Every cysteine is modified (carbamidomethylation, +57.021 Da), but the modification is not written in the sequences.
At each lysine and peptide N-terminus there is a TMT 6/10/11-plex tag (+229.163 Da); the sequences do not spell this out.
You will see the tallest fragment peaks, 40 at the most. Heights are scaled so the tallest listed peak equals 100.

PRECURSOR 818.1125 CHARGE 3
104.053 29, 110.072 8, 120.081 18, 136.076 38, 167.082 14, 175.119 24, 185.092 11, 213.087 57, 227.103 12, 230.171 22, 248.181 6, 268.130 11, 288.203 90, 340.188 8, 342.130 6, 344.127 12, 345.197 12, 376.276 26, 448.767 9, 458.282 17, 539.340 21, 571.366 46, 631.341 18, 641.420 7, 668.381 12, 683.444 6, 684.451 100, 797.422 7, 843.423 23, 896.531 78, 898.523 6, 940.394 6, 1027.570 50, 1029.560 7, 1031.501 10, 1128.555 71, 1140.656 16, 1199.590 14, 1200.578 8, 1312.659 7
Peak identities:
| m/z | ion |
|---|---|
| 175.12 | y1 |
| 288.20 | y2 |
| 631.34 | y5 |
| 843.42 | y7 |
| 1031.50 | y9 |
| 1128.56 | y10 |
| 1199.59 | y11 |
| 345.20 | b1 |
| 458.28 | b2 |
| 571.37 | b3 |
| 684.45 | b4 |
| 896.53 | b6 |
| 1027.57 | b7 |
| 1140.66 | b8 |
| 167.08 | int PS-H2O |
| 185.09 | int PS |
| 213.09 | int PD |
| 342.13 | int PDE |
| 344.13 | int PDM |
| 104.05 | imm M |
| 230.17 | tag ion |
ID: DLLLPDMLLAPSTPDEVDLR [firm, 99%]
Modified residues: only the fixed ones | Calculated mass: 2451.3134 Da | Precursor error: +0.9 ppm | Intensity explained: 76% | Backbone bonds with an ion: 14 of 19 | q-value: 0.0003 | Measured neutral mass: 2451.316 Da

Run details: Sample species: Felis catus. Experimental condition: material: serum. Proteolytic enzyme: trypsin. The experiment used Q Exactive as its mass spectrometer.